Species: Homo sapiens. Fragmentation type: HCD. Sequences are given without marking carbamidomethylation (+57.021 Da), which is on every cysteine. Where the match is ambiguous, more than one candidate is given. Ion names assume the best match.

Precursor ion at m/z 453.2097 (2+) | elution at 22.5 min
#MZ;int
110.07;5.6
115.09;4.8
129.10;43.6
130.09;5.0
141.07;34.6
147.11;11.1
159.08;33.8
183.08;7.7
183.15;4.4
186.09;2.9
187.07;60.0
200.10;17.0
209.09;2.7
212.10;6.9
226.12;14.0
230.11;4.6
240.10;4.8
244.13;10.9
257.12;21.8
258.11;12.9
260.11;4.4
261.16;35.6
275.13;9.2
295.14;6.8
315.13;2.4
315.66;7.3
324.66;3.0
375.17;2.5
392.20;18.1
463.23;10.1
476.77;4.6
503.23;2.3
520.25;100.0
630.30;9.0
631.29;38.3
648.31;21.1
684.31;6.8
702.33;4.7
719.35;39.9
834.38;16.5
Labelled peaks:
m/z 129.10: y1-H2O
m/z 130.09: y1-NH3
m/z 147.11: y1
m/z 159.08: a2
m/z 186.09: int(QG)
m/z 187.07: b2
m/z 200.10: int(AQ)
m/z 230.11: a3
m/z 240.10: b3-H2O
m/z 244.13: y2-NH3
m/z 257.12: int(AQG)
m/z 258.11: b3
m/z 260.11: int(GAM)
m/z 261.16: y2
m/z 315.13: int(DAQ)
m/z 324.66: y6(2+)
m/z 375.17: y3-NH3
m/z 392.20: y3
m/z 463.23: y4
m/z 503.23: y5-NH3
m/z 520.25: y5
m/z 631.29: y6-NH3
m/z 648.31: y6
m/z 702.33: y7-NH3
m/z 719.35: y7
m/z 834.38: y8
Suggested sequence: ADAQGAMNK
Probability correct: 0.99
Lower-ranked matches: none close
Modifications: none
Monoisotopic mass: 904.4073 Da
Share of listed intensity explained: 81%
Bonds covered: 8 of 8
Protein match: Myoglobin (MB, P02144)
Location: 126-134
Precursor neutral mass: 904.405 Da
Stretches of unproven order: none